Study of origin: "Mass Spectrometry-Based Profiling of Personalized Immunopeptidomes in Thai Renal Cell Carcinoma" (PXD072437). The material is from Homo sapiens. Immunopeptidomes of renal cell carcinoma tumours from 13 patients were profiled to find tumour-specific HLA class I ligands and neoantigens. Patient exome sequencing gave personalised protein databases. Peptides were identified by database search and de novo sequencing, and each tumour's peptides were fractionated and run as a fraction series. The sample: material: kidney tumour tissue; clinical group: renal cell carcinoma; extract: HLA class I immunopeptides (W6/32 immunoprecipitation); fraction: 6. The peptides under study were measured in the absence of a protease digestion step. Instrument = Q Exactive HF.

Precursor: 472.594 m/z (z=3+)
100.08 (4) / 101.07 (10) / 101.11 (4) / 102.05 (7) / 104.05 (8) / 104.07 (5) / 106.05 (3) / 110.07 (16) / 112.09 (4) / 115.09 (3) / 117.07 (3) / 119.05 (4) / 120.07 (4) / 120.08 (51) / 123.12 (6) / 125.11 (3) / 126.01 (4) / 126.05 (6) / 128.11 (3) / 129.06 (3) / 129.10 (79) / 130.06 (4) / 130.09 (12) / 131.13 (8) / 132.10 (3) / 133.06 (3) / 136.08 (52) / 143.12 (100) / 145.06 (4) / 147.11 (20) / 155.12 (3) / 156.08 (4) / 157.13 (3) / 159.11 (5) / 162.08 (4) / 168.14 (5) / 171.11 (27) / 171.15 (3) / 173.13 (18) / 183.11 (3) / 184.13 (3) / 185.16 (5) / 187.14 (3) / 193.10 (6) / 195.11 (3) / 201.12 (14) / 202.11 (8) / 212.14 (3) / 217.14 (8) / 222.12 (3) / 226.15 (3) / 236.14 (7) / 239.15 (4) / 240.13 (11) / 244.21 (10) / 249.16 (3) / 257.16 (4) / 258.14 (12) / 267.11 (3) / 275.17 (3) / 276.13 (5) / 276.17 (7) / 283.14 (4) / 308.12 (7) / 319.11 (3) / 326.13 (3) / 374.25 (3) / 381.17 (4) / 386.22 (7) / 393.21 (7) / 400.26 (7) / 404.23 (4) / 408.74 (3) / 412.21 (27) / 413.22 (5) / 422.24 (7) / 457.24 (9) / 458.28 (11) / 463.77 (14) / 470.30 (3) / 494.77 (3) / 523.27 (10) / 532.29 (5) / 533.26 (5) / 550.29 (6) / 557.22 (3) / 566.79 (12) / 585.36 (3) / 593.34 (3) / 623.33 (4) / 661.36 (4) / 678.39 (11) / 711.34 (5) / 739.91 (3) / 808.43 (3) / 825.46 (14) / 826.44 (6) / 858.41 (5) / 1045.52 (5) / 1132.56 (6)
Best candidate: AVLSGYFKQFQK (prob. 0.99)
PTMs: none
Formula: C68H102N16O17
Share of listed intensity explained: 60%
Bonds covered: 10 of 11
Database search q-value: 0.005
Organism: Homo sapiens
Residues whose order the peaks leave open: A1-V2
Fragment ions: 147.11: y_1+; 275.17: y_2+; 422.24: y_3+; 550.29: y_4+; 678.39: y_5+; 825.46: y_6+; 494.77: y_7++; 1045.52: y_8+; 523.27: y_8++; 1132.56: y_9+; 566.79: y_9++; 623.33: y_10++; 171.11: b_2+; 129.10: y_1-H2O+; 130.09: y_1-NH3+; 257.16: y_2-H2O+; 258.14: y_2-NH3+; 404.23: y_3-H2O+; 532.29: y_4-H2O+; 533.26: y_4-NH3+; 661.36: y_5-NH3+; 808.43: y_6-NH3+; 143.12: a_2+; 117.07: int(SG-CO); 145.06: int(SG); 173.13: int(LS-CO); 183.11: int(LS-H2O); 201.12: int(LS); 276.13: int(QF); 276.17: int(FK); 308.12: int(SGY); 101.07: immonium Q; 101.11: immonium K; 120.08: immonium F; 136.08: immonium Y